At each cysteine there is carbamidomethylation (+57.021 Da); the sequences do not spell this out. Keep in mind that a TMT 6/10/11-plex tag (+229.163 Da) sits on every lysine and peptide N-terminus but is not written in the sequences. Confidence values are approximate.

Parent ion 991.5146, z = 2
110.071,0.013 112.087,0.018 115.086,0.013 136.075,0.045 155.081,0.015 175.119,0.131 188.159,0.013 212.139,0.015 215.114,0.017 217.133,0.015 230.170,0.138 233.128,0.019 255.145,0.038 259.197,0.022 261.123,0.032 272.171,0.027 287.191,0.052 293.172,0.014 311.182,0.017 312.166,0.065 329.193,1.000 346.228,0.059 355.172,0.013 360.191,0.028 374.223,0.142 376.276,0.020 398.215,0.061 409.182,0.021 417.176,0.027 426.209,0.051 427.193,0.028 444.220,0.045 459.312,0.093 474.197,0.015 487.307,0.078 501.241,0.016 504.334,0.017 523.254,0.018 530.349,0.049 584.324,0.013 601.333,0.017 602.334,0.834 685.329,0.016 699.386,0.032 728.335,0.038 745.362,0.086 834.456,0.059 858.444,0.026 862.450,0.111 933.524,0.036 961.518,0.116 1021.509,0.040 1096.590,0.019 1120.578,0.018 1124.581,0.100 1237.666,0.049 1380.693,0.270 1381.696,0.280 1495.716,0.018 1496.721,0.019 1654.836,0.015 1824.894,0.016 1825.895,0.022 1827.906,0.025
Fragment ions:
112.087: imm(R-NH3)
136.075: imm(Y)
155.081: int. GP
175.119: y1+
230.170: whole tag
233.128: int. PY-CO
255.145: y2-NH3+
259.197: a1+
261.123: int. PY
272.171: y2+
287.191: b1+
311.182: y3-H2O+
312.166: y3-NH3+
329.193: y3+
346.228: a2+
360.191: int. PYV
374.223: b2+
417.176: int. PFGN(+0.98)
426.209: y4-H2O+
427.193: y4-NH3+
444.220: y4+
459.312: a3+
474.197: int. PFGN(+0.98)G
487.307: b3+
501.241: y5+
523.254: int. PYVY
584.324: b4-H2O+
602.334: b4+
699.386: b5+
728.335: y7-NH3+
745.362: y7+
834.456: a6+
858.444: y8+
862.450: b6+
933.524: a7+
961.518: b7+
1021.509: y9+
1096.590: a8+
1120.578: y10+
1124.581: b8+
1237.666: b9+
1380.693: y12+
1381.696: y12+ 13C
1495.716: y13+
1496.721: y13+ 13C
Plausible peptides:
#1 GSIDPYVYLPFGN(+0.98)GPR [99%]
Modified residues: deamidation on N13
Calculated monoisotopic mass: 1981.0148 Da
Mass error: -0.1 ppm
Backbone bonds with an ion: 14 of 15
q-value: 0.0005
Observed mass: 1981.015 Da
Order taken from the database: P10-F11

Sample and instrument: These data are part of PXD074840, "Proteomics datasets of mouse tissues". The sample comes from Mus musculus. Conditions of this sample: strain: C57BL/6N; sex: male and female mixed in TMT set. The peptides come from proteins digested with trypsin. MS2 spectra: HCD, acquired on Orbitrap Exploris 240.